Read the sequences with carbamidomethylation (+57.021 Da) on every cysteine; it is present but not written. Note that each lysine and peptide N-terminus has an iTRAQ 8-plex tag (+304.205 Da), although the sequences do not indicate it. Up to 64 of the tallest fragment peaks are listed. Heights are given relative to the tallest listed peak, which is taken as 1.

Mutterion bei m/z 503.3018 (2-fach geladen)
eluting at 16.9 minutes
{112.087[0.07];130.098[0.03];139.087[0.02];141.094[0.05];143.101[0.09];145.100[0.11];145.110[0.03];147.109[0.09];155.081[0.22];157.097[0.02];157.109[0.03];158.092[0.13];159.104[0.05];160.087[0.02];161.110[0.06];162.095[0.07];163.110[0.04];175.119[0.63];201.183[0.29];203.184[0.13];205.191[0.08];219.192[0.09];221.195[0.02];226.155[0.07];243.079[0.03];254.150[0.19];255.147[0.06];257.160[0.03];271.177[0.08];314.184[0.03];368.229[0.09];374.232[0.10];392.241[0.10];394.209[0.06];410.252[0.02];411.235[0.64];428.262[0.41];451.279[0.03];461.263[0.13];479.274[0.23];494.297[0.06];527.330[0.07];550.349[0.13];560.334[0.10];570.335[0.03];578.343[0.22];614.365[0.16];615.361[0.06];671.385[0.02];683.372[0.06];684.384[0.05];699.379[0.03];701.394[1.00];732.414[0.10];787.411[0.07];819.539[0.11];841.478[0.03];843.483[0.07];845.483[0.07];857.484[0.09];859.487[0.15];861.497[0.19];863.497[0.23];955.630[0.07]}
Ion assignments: [(175.119, "y1+"), (428.262, "y4+"), (527.330, "y5+"), (614.365, "y6+"), (392.241, "b1+"), (479.274, "b2+"), (578.343, "b3+"), (732.414, "b5+"), (157.109, "y1-H2O+"), (158.092, "y1-NH3+"), (257.160, "y2-NH3+"), (314.184, "y3-NH3+"), (410.252, "y4-H2O+"), (411.235, "y4-NH3+"), (461.263, "b2-H2O+"), (560.334, "b3-H2O+"), (451.279, "a2+"), (550.349, "a3+"), (494.297, "p-H2O++"), (155.081, "internal PG"), (157.097, "internal GV"), (254.150, "internal VPG"), (112.087, "Imm-R-NH3")]
Suggested sequence: SSVPGVR 98%
PTMs: only the fixed ones
Theoretical neutral mass: 1004.5921 Da
Share of listed intensity explained: 48%
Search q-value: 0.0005
Source protein: Vimentin (VIM, P08670)
Location: 72-78
Precursor neutral mass: 1004.589 Da

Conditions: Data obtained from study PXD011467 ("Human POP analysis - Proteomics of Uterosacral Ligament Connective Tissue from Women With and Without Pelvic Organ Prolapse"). Taxon: Homo sapiens. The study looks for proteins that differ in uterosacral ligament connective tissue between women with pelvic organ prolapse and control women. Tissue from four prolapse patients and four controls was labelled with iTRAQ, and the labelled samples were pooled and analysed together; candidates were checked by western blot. Recorded for this sample: material: uterosacral ligament connective tissue. The peptides come from proteins digested with trypsin. MS used: Q Exactive.